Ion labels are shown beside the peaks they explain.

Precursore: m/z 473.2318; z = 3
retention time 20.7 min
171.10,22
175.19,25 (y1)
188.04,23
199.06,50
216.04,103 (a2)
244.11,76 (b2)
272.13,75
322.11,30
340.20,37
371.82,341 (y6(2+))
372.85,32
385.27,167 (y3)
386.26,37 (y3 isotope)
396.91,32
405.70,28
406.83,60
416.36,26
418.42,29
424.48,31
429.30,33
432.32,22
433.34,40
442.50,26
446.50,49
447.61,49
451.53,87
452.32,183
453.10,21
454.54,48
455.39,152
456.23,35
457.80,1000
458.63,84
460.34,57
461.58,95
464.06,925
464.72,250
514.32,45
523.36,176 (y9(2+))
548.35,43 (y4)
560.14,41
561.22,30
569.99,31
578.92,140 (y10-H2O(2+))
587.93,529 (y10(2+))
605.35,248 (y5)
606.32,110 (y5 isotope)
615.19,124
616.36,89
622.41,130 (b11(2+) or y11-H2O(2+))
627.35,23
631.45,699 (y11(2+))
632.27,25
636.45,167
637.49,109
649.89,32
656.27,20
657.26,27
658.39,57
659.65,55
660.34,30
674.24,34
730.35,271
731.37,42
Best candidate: (cam)-VSETSDHGYPIR (0.70) or other (0.30)
Precursor neutral mass: 1416.674 Da

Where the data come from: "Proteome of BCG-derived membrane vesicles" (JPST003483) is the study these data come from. Derived from Mycobacterium tuberculosis variant bovis BCG. Vesicle proteins (10 µg) separated by 12% SDS-PAGE, Coomassie stained, 4 gel pieces per lane excised, reduced, alkylated, trypsin in-gel digested; nanoLC-MS/MS on Orbitrap Velos Pro with Advance UHPLC. Experimental condition: strain: BCG; material: membrane vesicles; extract: SDS-PAGE in-gel tryptic digest. The proteins were cleaved with trypsin. The instrument used was LTQ Orbitrap Velos Pro. Fragment m/z values are accurate only to about 0.5.